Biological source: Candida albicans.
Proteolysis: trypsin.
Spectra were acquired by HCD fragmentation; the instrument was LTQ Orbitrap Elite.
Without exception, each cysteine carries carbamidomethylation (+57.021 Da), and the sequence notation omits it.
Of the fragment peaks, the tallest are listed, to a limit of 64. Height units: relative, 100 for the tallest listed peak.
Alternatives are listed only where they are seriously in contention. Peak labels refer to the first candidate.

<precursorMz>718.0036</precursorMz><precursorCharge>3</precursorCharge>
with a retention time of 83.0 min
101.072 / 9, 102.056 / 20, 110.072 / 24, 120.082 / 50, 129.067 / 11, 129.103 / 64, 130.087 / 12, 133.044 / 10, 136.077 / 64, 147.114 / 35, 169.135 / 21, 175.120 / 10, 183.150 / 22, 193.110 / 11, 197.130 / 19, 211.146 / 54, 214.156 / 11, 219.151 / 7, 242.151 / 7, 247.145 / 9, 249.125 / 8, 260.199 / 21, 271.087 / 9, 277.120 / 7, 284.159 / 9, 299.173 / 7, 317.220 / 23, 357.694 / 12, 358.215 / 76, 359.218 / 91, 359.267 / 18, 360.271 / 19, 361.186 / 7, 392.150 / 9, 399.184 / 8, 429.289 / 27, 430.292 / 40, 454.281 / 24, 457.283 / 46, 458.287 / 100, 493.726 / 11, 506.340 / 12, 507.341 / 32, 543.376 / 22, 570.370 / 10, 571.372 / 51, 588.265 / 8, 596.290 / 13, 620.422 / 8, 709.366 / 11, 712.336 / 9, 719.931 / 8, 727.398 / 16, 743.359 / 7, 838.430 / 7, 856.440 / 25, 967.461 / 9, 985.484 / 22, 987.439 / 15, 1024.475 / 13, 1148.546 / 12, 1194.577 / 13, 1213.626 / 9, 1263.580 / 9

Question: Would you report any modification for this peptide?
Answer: Modifications to report: none.

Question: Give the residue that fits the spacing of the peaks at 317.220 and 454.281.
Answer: The step is 137.061; histidine (H) has residue mass 137.059 and matches it.

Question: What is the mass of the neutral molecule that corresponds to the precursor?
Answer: It is 2150.989 Da, since (m/z − 1.00728) × 3 gives that value.

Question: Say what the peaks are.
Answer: y1 +K (147.114), y2 +L (260.199), y3 +G (317.220), y4 +H (454.281), y6 +CL (727.398), y7 +E (856.440), y8 +E (985.484), y9 +Y (1148.546), y10 +D (1263.580), y1-H2O (129.103), y1-NH3 (130.087), y7-H2O (838.430), b2-H2O (271.087), b3-H2O (399.184), b5-NH3 (596.290), b6-NH3 (743.359), b8-NH3 (987.439), b8-H2O 2+ (493.726), a1 (101.072), precursor-NH3 3+ (712.336), internal FED (392.150), Imm-E (102.056), Imm-H (110.072), Imm-F (120.082), Imm-C(cam) (133.044), Imm-Y (136.077)

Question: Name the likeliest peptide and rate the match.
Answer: QCKPVFEDYEECLHGLK (confidence 99%)
Likely co-fragmented peptide: QLGLGTNIYDADR, 2+, precursor 718.37. Ions: y1 (175.120), b2 (242.151), b3 (299.173), y3 (361.186), y9 (1024.475), y11 (1194.577)